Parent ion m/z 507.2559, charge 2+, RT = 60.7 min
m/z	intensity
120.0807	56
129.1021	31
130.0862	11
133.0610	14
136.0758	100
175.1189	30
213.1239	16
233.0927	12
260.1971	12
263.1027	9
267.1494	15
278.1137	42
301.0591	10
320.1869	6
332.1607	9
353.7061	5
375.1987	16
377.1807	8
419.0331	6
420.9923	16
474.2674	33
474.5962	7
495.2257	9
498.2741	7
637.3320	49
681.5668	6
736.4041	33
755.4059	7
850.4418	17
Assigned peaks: 175.1189 -> y1, 375.1987 -> y3, 474.2674 -> y4, 637.3320 -> y5, 736.4041 -> y6, 850.4418 -> y7, 278.1137 -> b2, 377.1807 -> b3, 136.0758 -> imm. Y
Top hit: YNVYVAER - 99%
Mods: none
Formula: C46H68N12O14
Calculated mass: 1012.4978 Da
Precursor error: -0.5 ppm
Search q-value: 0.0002
Protein: Transcription factor A, mitochondrial (TFAM, Q00059)
Taxon: Homo sapiens
Peptide ends: one end was not made by the enzyme
Residues the ladder does not order: A6-E7

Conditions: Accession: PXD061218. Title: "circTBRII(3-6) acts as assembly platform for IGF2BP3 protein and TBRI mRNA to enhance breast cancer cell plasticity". In terms of species, the sample is from Homo sapiens. Experimental condition: strain: MDA-MB-231; material: cell lysate; extract: RNA pull-down with biotinylated antisense probe, on-bead tryptic digest. The proteins were cleaved with trypsin. These are HCD spectra acquired on Orbitrap Exploris 480.